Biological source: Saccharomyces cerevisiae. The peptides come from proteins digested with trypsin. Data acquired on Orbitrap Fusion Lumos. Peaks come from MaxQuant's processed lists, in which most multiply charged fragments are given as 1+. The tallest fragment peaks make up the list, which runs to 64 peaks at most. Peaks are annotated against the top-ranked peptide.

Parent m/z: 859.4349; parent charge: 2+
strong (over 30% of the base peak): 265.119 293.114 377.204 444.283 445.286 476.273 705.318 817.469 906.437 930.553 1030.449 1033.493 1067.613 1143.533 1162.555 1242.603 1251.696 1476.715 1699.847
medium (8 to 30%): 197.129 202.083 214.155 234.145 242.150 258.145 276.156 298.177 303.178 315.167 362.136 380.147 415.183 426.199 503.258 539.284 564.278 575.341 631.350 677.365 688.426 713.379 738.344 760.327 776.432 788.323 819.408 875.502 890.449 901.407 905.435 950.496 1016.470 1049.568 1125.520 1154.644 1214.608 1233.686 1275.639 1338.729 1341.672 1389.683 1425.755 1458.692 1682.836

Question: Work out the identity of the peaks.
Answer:
- 276.156: y(2)+ +EK
- 377.204: y(3)+ +T
- 476.273: y(4)+ +V
- 575.341: y(5)+ +V
- 688.426: y(6)+ +L
- 817.469: y(7)+ +E
- 930.553: y(8)+ +I
- 1067.613: y(9)+ +H
- 1154.644: y(10)+ +S
- 1251.696: y(11)+ +P
- 1338.729: y(12)+ +S
- 1425.755: y(13)+ +S
- 713.379: y(13)++
- 293.114: b(2)+ +YE
- 380.147: b(3)+ +S
- 788.323: b(7)+
- 901.407: b(8)+ +I
- 1030.449: b(9)+ +E
- 1143.533: b(10)+ +L
- 1242.603: b(11)+ +V
- 1341.672: b(12)+ +V
- 258.145: y(2)-H2O+
- 1233.686: y(11)-H2O+
- 362.136: b(3)-H2O+
- 1125.520: b(10)-H2O+
- 265.119: a(2)+
- 760.327: a(7)+
- 1214.608: a(11)+
- 564.278: PSHIE internal
- 677.365: PSHIEL internal

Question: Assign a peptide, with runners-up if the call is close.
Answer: YESSPSHIELVVTEK
Confidence: firm, 99%

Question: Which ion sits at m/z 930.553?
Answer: You are looking at y(8)+ at m/z 930.553, which corresponds to the last 8 residues (IELVVTEK), charge 1+.

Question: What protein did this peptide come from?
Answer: Large ribosomal subunit protein uL22A (RPL17A, P05740), residues 139 to 153 (other genes whose proteins hold it: 1).